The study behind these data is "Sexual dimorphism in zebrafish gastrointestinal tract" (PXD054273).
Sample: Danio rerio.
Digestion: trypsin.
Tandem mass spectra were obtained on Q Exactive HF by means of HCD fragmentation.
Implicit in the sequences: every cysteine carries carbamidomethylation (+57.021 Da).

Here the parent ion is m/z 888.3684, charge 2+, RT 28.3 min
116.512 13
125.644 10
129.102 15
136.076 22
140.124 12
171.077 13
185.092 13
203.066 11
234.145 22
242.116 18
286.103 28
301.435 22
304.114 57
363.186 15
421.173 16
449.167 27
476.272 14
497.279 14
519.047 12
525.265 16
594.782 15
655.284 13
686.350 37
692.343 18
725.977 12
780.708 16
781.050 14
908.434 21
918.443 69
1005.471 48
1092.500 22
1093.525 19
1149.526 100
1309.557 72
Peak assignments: 129.102: y1-H2O, 136.076: Imm-Y, 185.092: internal SP, 203.066: b2, 234.145: y2, 286.103: b3-H2O, 304.114: b3, 363.186: y3, 449.167: b4-H2O, 476.272: y4, 655.284: y12^2, 692.343: y6, 918.443: y8, 1005.471: y9, 1092.500: y10, 1149.526: y11, 1309.557: y12
ID: SDTYCGSSPESEIESK [99%]
Calculated monoisotopic mass: 1774.7203 Da; Bond coverage: 11 of 15; Source protein: Carboxypeptidase B (cpb1, F1QJN9); Residues: 268-283; Species: Danio rerio; Observed mass: 1774.722 Da; Stretches of unproven order: S1-D2, P9-E10, S11-E12, S15-K16